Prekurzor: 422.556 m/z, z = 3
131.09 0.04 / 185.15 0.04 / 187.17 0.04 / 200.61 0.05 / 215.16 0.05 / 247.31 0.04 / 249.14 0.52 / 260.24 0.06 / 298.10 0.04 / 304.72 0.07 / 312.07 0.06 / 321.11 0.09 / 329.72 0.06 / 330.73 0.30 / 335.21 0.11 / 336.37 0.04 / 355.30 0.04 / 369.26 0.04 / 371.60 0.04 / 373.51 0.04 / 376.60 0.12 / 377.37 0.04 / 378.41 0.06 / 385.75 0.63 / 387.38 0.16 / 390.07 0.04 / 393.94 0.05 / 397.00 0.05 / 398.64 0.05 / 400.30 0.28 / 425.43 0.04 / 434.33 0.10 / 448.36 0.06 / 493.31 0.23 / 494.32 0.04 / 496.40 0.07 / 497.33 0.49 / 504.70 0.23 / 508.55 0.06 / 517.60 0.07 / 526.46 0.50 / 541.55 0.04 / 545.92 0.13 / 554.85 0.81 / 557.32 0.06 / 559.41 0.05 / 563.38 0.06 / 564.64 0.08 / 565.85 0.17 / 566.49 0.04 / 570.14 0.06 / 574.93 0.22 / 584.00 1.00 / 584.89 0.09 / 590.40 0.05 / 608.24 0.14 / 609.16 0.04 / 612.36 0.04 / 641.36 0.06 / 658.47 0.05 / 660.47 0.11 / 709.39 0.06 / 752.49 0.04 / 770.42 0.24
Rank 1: VDKITTDSASTK (confidence 0.98)
Matched intensity: 34%; Bond coverage: 6 of 11; Protein match: Pleckstrin homology domain containing, family A member 5 (Plekha5, E9Q6H8); Neutral mass: 1264.646 Da
Ion assignments:
187.17 a2
215.16 b2
304.72 y6^2
321.11 b6-H2O^2 or b6-NH3^2
329.72 b6^2
335.21 y3
355.30 y7^2
387.38 b7^2
493.31 y5
494.32 y5 isotope
526.46 y10^2
557.32 b5
574.93 y11-H2O^2
584.00 y11^2
608.24 y6
609.16 y6 isotope
658.47 b6
709.39 y7

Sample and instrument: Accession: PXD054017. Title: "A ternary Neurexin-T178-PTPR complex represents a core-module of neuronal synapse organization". The study's record names Mus musculus and Rattus norvegicus. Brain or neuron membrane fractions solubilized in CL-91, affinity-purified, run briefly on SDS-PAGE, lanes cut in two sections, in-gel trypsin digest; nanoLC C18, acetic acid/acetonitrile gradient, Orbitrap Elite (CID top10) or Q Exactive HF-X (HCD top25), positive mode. Recorded for this sample: material: brain membrane fraction; treatment: affinity purification with anti-NRX1A; method: Orbitrap Elite, CID top10. Proteins were proteolysed with trypsin. Fragmentation was done with CID. The fragment scans are low resolution (about ±0.5 m/z).